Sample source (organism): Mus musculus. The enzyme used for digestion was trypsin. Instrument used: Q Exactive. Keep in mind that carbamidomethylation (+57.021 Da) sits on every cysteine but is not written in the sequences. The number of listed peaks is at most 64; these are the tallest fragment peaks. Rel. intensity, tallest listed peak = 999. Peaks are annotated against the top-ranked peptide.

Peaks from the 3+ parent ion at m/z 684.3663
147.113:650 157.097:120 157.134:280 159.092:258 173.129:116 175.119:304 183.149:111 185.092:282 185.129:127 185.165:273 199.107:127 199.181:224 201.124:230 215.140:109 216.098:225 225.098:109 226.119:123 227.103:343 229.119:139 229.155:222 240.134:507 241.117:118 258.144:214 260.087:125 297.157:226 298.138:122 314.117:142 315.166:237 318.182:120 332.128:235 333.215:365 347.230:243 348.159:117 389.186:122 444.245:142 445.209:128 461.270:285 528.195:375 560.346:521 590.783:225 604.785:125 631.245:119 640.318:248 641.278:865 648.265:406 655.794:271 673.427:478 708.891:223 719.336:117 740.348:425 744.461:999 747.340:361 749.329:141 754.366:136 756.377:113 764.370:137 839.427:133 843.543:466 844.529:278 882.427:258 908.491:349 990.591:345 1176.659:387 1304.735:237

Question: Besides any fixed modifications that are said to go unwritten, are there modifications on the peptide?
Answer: None to report.

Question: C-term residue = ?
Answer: Lysine, i.e. K.

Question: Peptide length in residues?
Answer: Peptide length = 19 residues.

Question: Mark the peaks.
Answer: y(7) (744.461), y(1) (147.113), y(5) (560.346), b(2)-H2O (240.134), y(6) (673.427), y(8) (843.543), b(6) (648.265), y(11) (1176.659), y(3) (333.215), b(7) (747.340), y(9) (990.591), y(4) (461.270), internal AI-CO (157.134), internal KDA (315.166), y(12) (1304.735), internal QS (216.098), y(2)-NH3 (229.155), b(2) (258.144), y(4)-NH3 (444.245), internal AI (185.129), b(11) 2+ (604.785), internal SGD (260.087), b(3) (389.186), internal AFV (318.182), b(6)-NH3 (631.245), b(2)-NH3 (241.117), a(7) (719.336)

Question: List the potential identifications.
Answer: KEMSGDVKDAFVAIVQSVK
Estimated confidence: 99%
Could also be: nothing close

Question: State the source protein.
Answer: Annexin A6 (Anxa6, P14824), residues 580 to 598.

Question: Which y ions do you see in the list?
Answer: y1, y3, y4, y5, y6, y7, y8, y9, y11 and y12.